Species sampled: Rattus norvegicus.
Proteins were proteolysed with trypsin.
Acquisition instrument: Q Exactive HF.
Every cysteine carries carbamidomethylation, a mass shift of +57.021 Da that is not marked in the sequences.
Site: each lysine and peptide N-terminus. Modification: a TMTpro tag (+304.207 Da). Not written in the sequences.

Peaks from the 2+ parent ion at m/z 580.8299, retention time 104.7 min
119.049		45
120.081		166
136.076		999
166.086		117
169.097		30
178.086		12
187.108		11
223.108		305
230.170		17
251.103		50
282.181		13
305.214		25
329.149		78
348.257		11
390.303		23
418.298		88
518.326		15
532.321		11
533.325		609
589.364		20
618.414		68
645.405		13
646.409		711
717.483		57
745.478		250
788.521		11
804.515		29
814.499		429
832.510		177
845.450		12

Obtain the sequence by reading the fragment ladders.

The precursor ion (m/z 580.8299, charge 2+) has a neutral mass of 1159.645 Da.

Here is the b series, read from the N-terminus and starting from a proton (1.007):
b1 418.298: +417.291 = L/I with the terminal +304.21
b2 533.325: +115.027 = D
b3 646.409: +113.084 = L/I
b4 745.478: +99.069 = V
b5 832.510: +87.032 = S
Last b ion to MH+ minus water: 310.13 = perhaps F + Y (order unknown)

That gives LDLVS[310.13]; these steps do not settle the rest. L is written for L/I.

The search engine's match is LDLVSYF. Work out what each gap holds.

YF weighs 310.132, for the gap of 310.13.
Its calculated mass is 1159.645 Da, and the precursor gives 1159.645.

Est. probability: 99%
Peak labels: 166.086 [y1+]; 329.149 [y2+]; 418.298 [b1+]; 533.325 [b2+]; 646.409 [b3+]; 745.478 [b4+]; 832.510 [b5+]; 814.499 [b5-H2O+]; 390.303 [a1+]; 618.414 [a3+]; 717.483 [a4+]; 804.515 [a5+]; 169.097 [internal VS-H2O]; 187.108 [internal VS]; 223.108 [internal SY-CO]; 251.103 [internal SY]; 120.081 [Imm-F]; 136.076 [Imm-Y]; 305.214 [tag ion]